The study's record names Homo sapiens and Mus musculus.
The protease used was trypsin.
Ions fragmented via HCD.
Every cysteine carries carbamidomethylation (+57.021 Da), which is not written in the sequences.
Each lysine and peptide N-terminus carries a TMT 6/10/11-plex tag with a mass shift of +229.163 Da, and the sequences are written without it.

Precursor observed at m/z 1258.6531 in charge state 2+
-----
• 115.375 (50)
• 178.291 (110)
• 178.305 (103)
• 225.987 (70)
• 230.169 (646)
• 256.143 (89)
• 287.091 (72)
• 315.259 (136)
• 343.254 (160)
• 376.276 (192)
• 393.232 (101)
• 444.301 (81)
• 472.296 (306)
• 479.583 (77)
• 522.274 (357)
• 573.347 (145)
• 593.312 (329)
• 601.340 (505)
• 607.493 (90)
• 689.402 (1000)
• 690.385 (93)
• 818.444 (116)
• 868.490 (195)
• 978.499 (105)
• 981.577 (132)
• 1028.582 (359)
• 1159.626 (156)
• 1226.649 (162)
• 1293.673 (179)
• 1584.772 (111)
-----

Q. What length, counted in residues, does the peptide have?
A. Its length is 18 residues.

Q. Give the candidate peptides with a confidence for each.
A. LEEPGLLNM[Oxidation]DMPLEPSEK (probable, 95%)

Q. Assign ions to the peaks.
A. intact tag 230.169, a1 315.259, b1 343.254, y1 376.276, a2 444.301, b2 472.296, a3 573.347, b3 601.340, y4 689.402, y5 818.444, b6 868.490, b7 981.577, y7 1028.582, y8 1159.626, p-CH4SO 2+ 1226.649

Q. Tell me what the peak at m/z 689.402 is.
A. It is y4 at m/z 689.402: the last 4 residues (PSEK), charge 1+.

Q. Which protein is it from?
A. Remodeling and spacing factor 1 (Rsf1, E9PWW9, Mus musculus), residues 533 to 550.

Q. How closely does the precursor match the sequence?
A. Error -1.6 ppm vs. calculated m/z 1258.6551.